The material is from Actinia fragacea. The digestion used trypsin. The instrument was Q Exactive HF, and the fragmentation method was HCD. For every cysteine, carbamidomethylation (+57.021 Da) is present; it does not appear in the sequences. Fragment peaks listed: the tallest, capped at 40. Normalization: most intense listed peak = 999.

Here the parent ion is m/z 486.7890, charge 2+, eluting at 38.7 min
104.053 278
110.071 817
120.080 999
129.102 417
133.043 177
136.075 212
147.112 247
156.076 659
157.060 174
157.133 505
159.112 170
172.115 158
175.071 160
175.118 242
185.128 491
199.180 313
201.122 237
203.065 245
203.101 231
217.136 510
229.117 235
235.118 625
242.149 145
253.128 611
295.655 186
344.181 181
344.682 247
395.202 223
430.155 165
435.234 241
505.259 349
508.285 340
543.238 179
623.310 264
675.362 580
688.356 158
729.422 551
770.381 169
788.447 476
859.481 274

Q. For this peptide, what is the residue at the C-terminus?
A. K (lysine).

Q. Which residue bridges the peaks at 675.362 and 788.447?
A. Delta = 113.085; match: leucine or isoleucine (L/I) (residue mass 113.084).

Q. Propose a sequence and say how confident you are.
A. IAIGIGSVDK (0.99)

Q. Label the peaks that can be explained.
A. y1-H2O = 129.10; y1 = 147.11; a2 = 157.13; b2 = 185.13; int(AIG) = 242.15; y3-NH3 = 344.18; y5 = 505.26; y7 = 675.36; y8 = 788.45; y9 = 859.48

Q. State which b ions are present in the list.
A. b2.

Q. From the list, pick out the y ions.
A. y1, y5, y7, y8 and y9.